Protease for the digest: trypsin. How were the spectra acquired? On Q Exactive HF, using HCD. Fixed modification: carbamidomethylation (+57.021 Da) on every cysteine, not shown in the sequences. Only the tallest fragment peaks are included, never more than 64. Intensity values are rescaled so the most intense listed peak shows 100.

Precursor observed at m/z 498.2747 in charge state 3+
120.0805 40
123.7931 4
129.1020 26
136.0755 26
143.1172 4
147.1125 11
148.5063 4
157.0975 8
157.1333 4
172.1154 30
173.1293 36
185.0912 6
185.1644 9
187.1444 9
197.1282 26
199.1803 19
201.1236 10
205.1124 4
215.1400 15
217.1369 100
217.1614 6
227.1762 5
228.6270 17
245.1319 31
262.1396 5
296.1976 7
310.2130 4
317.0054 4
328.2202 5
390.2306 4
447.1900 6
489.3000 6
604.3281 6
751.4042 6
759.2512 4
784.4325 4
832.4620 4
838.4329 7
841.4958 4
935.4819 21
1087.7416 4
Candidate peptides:
#1 MLITVPSFDVKDK	0.99
Chemical formula: C68H113N15O20S | Mass error: +1.0 ppm | Cleavages seen: 9 of 12 | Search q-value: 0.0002 | Stretches of unproven order: M1-L2, I3-V5
Fragment assignments:
| m/z | ion |
|---|---|
| 120.0805 | immonium F |
| 129.1020 | y1-H2O |
| 147.1125 | y1 |
| 157.0975 | internal-PS-CO |
| 173.1293 | internal-TV-CO |
| 185.0912 | internal-PS |
| 187.1444 | internal-IT-CO |
| 197.1282 | internal-VP |
| 199.1803 | internal-LI-CO |
| 201.1236 | internal-TV |
| 215.1400 | internal-IT |
| 217.1369 | a2 |
| 227.1762 | internal-LI |
| 245.1319 | b2 |
| 262.1396 | y2 |
| 310.2130 | internal-LIT-H2O |
| 328.2202 | internal-LIT |
| 390.2306 | y3 |
| 447.1900 | internal-PSFD |
| 489.3000 | y4 |
| 604.3281 | y5 |
| 751.4042 | y6 |
| 838.4329 | y7 |
| 935.4819 | y8 |